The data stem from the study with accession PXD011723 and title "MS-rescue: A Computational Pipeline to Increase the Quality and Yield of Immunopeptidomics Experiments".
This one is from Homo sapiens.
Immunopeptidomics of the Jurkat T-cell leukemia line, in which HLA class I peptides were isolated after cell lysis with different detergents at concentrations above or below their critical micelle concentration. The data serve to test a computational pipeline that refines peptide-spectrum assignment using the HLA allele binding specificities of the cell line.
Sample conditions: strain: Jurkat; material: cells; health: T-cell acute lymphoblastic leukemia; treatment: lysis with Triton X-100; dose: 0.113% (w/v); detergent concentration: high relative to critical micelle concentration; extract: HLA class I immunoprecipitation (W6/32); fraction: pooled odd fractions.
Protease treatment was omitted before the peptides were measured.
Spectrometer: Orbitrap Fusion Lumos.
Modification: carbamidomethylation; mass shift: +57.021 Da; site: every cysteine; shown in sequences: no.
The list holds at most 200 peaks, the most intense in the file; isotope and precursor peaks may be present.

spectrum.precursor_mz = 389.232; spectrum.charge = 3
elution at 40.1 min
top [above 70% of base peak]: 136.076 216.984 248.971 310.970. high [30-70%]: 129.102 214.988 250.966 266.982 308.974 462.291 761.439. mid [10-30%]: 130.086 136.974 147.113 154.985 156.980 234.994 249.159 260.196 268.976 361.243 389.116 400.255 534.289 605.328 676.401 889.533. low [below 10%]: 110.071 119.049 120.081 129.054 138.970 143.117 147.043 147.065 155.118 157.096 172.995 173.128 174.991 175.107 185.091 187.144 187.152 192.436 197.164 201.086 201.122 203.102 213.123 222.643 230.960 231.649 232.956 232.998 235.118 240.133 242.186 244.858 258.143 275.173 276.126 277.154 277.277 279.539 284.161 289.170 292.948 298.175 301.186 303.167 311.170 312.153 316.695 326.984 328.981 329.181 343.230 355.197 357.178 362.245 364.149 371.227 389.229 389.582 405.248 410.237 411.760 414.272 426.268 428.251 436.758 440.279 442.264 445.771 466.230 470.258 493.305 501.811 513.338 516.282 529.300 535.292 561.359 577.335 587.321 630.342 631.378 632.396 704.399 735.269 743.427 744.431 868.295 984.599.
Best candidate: YLKEAVTTLK [near certain, 99%]
Monoisotopic mass: 1164.6754 Da
Share of listed intensity explained: 39%
Protein match: Leucine-rich PPR motif-containing protein, mitochondrial (LRPPRC, P42704)
Neutral mass: 1164.674 Da
Annotation: 147.113 = y1 +K; 260.196 = y2 +L; 361.243 = y3 +T; 462.291 = y4 +T; 231.649 = y4^2; 561.359 = y5 +V; 632.396 = y6 +A; 761.439 = y7 +E; 889.533 = y8 +K; 501.811 = y9^2 +L; 277.154 = b2 +YL; 405.248 = b3 +K; 534.289 = b4 +E; 605.328 = b5 +A; 303.167 = b5^2; 704.399 = b6 +V; 129.102 = y1-18; 130.086 = y1-17; 242.186 = y2-18; 343.230 = y3-18; 222.643 = y4-18^2; 743.427 = y7-18; 436.758 = y8-17^2; 984.599 = y9-18; 516.282 = b4-18; 587.321 = b5-18; 249.159 = a2; 577.335 = a5; 676.401 = a6; 389.229 = precursor^3; 311.170 = int KEA-18; 329.181 = int KEA; 371.227 = int LKE; 428.251 = int KEAV; 442.264 = int LKEA; 136.076 = imm. Y; 362.245 = y3 iso1; 535.292 = b4 iso1; 744.431 = y7-18 iso1